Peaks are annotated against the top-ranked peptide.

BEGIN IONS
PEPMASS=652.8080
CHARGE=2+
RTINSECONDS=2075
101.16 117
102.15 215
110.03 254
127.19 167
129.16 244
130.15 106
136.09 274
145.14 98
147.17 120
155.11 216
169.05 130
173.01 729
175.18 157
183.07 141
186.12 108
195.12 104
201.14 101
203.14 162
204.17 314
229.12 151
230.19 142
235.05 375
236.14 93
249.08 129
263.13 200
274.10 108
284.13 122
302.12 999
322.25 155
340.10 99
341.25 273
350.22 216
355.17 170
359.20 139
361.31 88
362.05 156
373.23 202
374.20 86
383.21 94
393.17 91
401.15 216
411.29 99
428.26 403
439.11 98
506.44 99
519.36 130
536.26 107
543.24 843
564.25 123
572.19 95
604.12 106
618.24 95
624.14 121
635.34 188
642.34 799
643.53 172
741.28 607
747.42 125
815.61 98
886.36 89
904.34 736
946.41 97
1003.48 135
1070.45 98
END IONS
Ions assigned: 110.03 is H immonium, 129.16 is y1-H2O, 136.09 is Y immonium, 145.14 is a2, 147.17 is y1, 155.11 is b2-H2O, 173.01 is b2, 186.12 is y2-H2O, 204.17 is y2, 274.10 is a3, 284.13 is b3-H2O, 302.12 is b3, 341.25 is y3, 373.23 is a4, 383.21 is b4-H2O, 401.15 is b4, 428.26 is y4, 536.26 is a5, 543.24 is y5, 564.25 is b5, 635.34 is a6, 642.34 is y6, 643.53 is y6 iso1, 741.28 is y7, 904.34 is y8, 946.41 is b9-H2O, 1003.48 is y9
Assignment: GDEVYVVN(+0.98)SHGK
How sure: 0.99
Calculated monoisotopic mass: 1303.6044 Da | Precursor mass error: -2.3 ppm | Intensity explained: 63% | Backbone bonds with an ion: 10 of 11 | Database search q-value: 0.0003 | From protein: Uncharacterized protein (SPN3US_0004, G5DE97) | Location: 256-267

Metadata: Sample organism: Salmonella phage SPN3US. The sample: material: cells; medium: M9CA medium with glucose. Digestion enzyme: trypsin. Data acquired on Orbitrap Fusion Lumos. Fragments were measured at unit resolution, so match them within 0.5 m/z.